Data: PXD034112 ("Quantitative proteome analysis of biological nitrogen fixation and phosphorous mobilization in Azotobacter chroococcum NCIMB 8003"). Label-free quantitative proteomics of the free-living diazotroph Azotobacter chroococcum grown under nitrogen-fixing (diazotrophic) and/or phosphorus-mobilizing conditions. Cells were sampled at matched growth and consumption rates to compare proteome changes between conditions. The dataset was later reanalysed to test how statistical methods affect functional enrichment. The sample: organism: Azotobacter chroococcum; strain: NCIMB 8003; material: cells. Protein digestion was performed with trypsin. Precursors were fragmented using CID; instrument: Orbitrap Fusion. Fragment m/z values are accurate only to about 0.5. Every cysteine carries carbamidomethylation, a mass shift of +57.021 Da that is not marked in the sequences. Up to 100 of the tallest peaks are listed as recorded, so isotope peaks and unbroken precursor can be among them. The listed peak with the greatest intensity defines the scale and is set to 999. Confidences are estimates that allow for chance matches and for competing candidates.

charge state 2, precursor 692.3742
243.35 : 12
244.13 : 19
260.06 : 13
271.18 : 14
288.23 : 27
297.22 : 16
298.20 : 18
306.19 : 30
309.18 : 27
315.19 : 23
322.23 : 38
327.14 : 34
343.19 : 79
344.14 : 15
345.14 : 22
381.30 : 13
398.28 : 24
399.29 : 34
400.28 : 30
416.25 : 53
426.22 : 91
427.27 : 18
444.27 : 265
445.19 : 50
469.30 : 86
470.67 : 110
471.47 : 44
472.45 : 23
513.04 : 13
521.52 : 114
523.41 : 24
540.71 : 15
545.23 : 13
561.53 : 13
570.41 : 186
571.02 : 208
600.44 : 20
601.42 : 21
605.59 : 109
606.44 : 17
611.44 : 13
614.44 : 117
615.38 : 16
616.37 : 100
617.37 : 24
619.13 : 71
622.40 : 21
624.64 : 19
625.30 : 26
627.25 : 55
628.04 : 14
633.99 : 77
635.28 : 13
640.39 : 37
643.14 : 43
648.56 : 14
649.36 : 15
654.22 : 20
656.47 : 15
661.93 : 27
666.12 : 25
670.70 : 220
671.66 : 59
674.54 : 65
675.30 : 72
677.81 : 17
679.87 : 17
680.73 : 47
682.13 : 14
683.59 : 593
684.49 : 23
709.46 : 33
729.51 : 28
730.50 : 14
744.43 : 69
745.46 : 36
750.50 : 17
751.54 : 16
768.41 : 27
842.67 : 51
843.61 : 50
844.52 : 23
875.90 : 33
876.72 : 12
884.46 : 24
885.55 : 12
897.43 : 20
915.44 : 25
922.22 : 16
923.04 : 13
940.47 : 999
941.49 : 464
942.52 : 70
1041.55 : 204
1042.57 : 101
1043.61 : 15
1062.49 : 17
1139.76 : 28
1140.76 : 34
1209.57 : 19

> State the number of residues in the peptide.
Length: 11 residues.

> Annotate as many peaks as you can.
y2 +FR	322.23
y3 +F	469.30
y4 +F	616.37
y5 +Q	744.43
y7 +PV	940.47
y7(2+)	470.67
y8 +T	1041.55
y8(2+)	521.52
y9(2+) +W	614.44
b3 +VGW	343.19
b4 +T	444.27
b6 +PV	640.39
b7 +Q	768.41
b8 +F	915.44
y9-H2O(2+)	605.59
b4-H2O	426.22
b6-H2O	622.40
a3	315.19
a4	416.25
parent-H2O(2+)	683.59
b4-H2O M+1	427.27
b4 M+1	445.19
y4 M+1	617.37
y5 M+1	745.46
y7 M+1	941.49
y8 M+1	1042.57

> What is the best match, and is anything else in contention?
VGWTPVQFFFR (0.99)

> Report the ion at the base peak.
At m/z 940.47: y7, corresponding to the last 7 residues (PVQFFFR), charge 1+.